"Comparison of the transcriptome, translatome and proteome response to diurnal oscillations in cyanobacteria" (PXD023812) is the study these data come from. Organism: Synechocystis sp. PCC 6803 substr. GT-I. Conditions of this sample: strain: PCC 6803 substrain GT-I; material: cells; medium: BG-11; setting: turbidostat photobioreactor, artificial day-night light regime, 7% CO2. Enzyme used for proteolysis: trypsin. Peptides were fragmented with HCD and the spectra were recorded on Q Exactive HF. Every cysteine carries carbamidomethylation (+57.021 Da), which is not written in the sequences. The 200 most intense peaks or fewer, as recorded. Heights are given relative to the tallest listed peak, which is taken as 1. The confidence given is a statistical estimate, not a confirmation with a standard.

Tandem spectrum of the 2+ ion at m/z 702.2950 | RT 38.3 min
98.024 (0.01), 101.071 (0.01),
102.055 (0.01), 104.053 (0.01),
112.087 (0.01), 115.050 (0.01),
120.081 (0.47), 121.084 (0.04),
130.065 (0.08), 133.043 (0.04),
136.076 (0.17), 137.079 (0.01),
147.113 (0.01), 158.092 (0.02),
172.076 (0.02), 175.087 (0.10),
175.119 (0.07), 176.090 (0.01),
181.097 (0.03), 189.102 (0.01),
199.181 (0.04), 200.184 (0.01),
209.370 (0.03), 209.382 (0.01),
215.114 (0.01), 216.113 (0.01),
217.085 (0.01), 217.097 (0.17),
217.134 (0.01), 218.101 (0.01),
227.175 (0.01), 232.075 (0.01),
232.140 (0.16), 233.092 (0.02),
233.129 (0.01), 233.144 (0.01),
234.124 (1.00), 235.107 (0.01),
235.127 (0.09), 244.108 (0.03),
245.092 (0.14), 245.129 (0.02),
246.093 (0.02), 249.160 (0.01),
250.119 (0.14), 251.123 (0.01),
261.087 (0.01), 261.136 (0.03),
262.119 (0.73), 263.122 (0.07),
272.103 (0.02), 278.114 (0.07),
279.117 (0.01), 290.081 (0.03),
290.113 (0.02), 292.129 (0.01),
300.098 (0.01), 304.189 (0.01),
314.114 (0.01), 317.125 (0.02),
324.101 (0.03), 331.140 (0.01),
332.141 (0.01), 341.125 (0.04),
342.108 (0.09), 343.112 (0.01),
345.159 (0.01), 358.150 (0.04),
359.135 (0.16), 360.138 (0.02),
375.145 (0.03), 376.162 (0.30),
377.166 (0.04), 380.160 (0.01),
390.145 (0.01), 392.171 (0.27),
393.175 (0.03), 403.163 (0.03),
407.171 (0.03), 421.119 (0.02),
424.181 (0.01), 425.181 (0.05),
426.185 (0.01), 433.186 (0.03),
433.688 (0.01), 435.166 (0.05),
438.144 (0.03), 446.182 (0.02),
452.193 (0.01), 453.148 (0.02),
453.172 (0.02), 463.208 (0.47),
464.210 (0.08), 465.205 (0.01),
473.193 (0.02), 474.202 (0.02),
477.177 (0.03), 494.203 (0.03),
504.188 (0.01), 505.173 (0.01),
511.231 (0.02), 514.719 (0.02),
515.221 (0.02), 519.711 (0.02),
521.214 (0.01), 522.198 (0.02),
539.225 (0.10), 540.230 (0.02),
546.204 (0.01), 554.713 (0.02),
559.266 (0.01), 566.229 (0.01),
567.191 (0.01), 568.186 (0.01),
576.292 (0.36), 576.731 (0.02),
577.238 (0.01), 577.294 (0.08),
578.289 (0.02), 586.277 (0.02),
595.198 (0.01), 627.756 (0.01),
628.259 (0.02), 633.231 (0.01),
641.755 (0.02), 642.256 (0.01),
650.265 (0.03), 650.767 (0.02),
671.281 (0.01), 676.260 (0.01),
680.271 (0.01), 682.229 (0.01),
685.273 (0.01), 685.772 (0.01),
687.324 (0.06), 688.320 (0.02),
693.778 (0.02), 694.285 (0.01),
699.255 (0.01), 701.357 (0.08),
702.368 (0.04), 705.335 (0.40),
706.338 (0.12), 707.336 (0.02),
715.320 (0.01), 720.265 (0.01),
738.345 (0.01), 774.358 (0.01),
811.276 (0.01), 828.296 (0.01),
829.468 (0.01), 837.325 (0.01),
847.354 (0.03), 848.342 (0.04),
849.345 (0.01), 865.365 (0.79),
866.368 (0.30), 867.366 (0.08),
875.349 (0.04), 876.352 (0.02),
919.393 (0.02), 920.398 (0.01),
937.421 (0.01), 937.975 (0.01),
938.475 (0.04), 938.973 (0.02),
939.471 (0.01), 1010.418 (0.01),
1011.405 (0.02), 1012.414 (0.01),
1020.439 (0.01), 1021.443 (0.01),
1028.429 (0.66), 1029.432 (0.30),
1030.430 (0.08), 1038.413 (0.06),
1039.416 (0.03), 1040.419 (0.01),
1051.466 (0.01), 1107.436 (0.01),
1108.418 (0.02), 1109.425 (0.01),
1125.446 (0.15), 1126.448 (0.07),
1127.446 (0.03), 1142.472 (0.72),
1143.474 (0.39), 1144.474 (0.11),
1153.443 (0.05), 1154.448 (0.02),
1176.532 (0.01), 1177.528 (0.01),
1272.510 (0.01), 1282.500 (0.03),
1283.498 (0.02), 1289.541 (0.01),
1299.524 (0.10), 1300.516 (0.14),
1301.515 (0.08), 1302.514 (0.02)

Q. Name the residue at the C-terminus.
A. Arginine (R)

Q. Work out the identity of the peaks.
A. 102.055 Imm-E, 112.087 Imm-R-NH3, 120.081 Imm-F, 121.084 Imm-F iso1, 133.043 Imm-C(cam), 136.076 Imm-Y, 137.079 Imm-Y iso1, 158.092 y_1-NH3, 175.119 y_1, 215.114 y_2-NH3, 232.075 internal AC, 232.140 y_2, 233.144 y_2 iso1, 234.124 a_2, 235.127 a_2 iso1, 244.108 b_2-H2O, 245.092 b_2-NH3, 246.093 b_2-NH3 iso1, 250.119 internal NY-CO, 251.123 internal NY-CO iso1, 262.119 b_2, 263.122 b_2 iso1, 278.114 internal NY, 279.117 internal NY iso1, 290.081 internal CE, 324.101 internal YC, 345.159 internal LAC, 358.150 b_3-H2O, 359.135 b_3-NH3, 360.138 b_3-NH3 iso1, 375.145 y_3-NH3, 376.162 b_3, 377.166 b_3 iso1, 392.171 y_3, 393.175 y_3 iso1, 403.163 internal CEL, 424.181 y_7-H2O 2+, 425.181 internal FNY, 426.185 internal FNY iso1, 433.186 y_7 2+, 433.688 y_7 2+ iso1, 438.144 internal NYC, 446.182 y_4-NH3, 463.208 y_4, 464.210 y_4 iso1, 474.202 internal CELA, 511.231 a_4, 514.719 y_8 2+, 515.221 y_8 2+ iso1, 521.214 b_4-H2O, 522.198 b_4-NH3, 539.225 b_4, 540.230 b_4 iso1, 559.266 y_5-NH3, 566.229 internal YCEL, 576.292 y_5, 577.294 y_5 iso1, 682.229 b_5-NH3, 687.324 y_6-H2O, 693.778 prec-NH3 2+, 694.285 prec-NH3 2+ iso1, 699.255 b_5, 705.335 y_6, 706.338 y_6 iso1, 707.336 y_6 iso2, 811.276 b_6-NH3, 828.296 b_6, 847.354 y_7-H2O, 848.342 y_7-NH3, 849.345 y_7-NH3 iso1, 865.365 y_7, 866.368 y_7 iso1, 867.366 y_7 iso2, 1010.418 y_8-H2O, 1011.405 y_8-NH3, 1012.414 y_8-NH3 iso1, 1028.429 y_8, 1029.432 y_8 iso1, 1030.430 y_8 iso2, 1125.446 y_9-NH3, 1126.448 y_9-NH3 iso1, 1127.446 y_9-NH3 iso2, 1142.472 y_9, 1143.474 y_9 iso1, 1144.474 y_9 iso2, 1272.510 y_10-NH3, 1289.541 y_10

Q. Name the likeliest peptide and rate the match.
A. NFNYCELACGR
Confidence in the match: near certain, 99%

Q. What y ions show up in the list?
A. y1, y2, y3, y4, y5, y6, y7, y8, y9 and y10.